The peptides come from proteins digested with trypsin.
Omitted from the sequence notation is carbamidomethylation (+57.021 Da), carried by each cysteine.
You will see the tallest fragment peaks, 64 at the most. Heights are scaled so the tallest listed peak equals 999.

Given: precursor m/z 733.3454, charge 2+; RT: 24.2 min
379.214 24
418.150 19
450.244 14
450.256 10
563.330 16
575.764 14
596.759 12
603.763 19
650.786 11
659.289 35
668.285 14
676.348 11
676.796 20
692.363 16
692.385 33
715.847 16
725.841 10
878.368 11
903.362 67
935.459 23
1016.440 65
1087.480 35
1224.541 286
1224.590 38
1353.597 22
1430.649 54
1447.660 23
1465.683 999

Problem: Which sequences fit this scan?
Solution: LQHALEDQIY[Phospho]R
Estimated probability: 0.99
Not ruled out: none

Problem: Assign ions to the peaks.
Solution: 379.214 is b3 | 418.150 is y2 | 450.244 is b4 | 563.330 is b5 | 603.763 is y9-H2O^2 | 659.289 is y4 | 668.285 is y10-NH3^2 | 676.796 is y10^2 | 692.363 is b6 | 903.362 is y6 | 935.459 is b8 | 1016.440 is y7 | 1087.480 is y8 | 1224.541 is y9 | 1465.683 is precursor

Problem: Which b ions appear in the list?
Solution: b3, b4, b5, b6 and b8.